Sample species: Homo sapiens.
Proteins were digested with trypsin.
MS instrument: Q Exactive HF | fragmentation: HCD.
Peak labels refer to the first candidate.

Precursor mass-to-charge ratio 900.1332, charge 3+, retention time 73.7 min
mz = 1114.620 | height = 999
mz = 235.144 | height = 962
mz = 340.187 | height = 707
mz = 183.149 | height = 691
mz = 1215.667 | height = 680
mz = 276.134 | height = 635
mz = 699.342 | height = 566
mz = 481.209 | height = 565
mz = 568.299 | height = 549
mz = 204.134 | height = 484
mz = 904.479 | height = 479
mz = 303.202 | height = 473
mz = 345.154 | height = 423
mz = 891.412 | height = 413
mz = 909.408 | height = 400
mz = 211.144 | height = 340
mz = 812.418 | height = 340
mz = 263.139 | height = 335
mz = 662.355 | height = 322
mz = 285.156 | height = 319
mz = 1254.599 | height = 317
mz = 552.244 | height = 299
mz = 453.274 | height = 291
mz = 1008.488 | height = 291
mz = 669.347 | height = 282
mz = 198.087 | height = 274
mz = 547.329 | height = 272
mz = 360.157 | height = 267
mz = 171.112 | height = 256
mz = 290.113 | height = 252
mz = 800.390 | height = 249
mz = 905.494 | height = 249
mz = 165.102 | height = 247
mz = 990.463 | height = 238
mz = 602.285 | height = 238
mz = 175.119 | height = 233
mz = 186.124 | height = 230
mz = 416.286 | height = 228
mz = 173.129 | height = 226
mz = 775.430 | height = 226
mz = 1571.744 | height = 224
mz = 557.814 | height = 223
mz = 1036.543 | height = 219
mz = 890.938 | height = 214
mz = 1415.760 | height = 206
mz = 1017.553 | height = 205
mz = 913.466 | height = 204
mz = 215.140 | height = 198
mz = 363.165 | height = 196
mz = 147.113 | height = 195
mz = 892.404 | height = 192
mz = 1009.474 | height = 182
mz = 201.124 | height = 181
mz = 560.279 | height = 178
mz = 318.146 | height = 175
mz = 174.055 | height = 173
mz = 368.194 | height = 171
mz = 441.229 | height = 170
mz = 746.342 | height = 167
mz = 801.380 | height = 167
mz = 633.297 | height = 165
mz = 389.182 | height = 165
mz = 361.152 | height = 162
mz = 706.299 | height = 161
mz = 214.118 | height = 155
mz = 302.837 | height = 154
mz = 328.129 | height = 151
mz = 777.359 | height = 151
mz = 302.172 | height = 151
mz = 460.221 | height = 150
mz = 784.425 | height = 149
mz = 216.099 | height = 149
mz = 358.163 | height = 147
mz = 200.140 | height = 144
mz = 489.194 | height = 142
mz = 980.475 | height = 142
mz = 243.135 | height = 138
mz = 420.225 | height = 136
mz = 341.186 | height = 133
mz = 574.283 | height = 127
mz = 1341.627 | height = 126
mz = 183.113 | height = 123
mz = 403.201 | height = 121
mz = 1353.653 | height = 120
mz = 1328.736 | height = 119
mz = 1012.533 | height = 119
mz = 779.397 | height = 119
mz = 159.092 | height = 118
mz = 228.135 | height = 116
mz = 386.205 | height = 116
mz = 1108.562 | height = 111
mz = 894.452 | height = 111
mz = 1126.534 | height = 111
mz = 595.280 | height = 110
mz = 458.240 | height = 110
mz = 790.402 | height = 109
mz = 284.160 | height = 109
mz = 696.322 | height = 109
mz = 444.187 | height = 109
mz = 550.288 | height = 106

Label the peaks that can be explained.
y1 147.11
immonium W 159.09
y2-H2O 186.12
y2 204.13
internal GGV 214.12
a2 235.14
b2 263.14
internal SIT-H2O 284.16
internal AGGV 285.16
internal SIT 302.17
y3 303.20
internal PIE 340.19
internal FQS-H2O 345.15
internal EID 358.16
internal IDM 360.16
internal W(diox)AA 361.15
internal FQS 363.17
internal VW(diox)A 389.18
y4 416.29
internal PIEI 453.27
internal VW(diox)AA 460.22
b3 481.21
y5 547.33
b4 552.24
y10++ 557.81
internal PIEID 568.30
y6 662.36
internal PIEIDM 699.34
y7 775.43
b7-H2O 777.36
b9-H2O 891.41
precursor-NH3+++ 894.45
y8 904.48
b9 909.41
b10-H2O 990.46
b10 1008.49
y9 1017.55
y10 1114.62
y11 1215.67
y12 1328.74
y13 1415.76

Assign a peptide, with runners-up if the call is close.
{"YVW(diox)AATAGGVFQSITPIEIDMIVGK": "90%"}

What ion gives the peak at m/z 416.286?
For m/z 416.286, the assignment is y4: the last 4 residues (IVGK), charge 1+.

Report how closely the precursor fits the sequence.
+2.0 ppm, based on a calculated m/z of 900.1314.

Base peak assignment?
Peak at m/z 1114.620, assigned y10: the last 10 residues (PIEIDMIVGK), charge 1+.